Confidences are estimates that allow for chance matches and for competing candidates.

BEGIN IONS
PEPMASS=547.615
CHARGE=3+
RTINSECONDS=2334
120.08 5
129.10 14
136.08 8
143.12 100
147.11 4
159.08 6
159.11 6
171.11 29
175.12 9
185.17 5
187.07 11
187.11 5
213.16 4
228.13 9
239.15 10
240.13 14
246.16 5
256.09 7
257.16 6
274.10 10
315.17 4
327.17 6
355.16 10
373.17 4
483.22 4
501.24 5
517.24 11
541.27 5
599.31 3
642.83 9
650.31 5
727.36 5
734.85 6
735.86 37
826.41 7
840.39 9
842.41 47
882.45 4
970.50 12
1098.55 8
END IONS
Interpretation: AVGESVQKP[Oxidation]LDYYR (prob. 0.65)
Measured neutral mass: 1639.823 Da
Annotated peaks:
| m/z | ion |
|---|---|
| 136.08 | imm. Y |
| 143.12 | a2 |
| 159.08 | internal GE-CO |
| 159.11 | internal SV-CO |
| 171.11 | b2 |
| 175.12 | y1 |
| 187.07 | internal GE |
| 187.11 | internal SV |
| 228.13 | b3 |
| 256.09 | internal GES-H2O |
| 257.16 | internal QK |
| 274.10 | internal GES |
| 315.17 | internal SVQ |
| 373.17 | internal VGES |
| 501.24 | y3 |
| 541.27 | y8-NH3^2+ |
| 599.31 | y9^2+ |
| 642.83 | y10^2+ |
| 727.36 | y12-NH3^2+ |
| 735.86 | y12^2+ |
| 842.41 | y6 |
| 970.50 | y7 |
| 1098.55 | y8 |

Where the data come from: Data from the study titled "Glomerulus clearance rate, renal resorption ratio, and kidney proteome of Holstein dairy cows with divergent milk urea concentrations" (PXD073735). Organism(s): Bos taurus. Conditions of this sample: strain: German Holstein; material: kidney cortex and medulla; medium: total mixed ration, 15% crude protein. The enzyme used for digestion was trypsin. The peptides were measured on Q Exactive HF.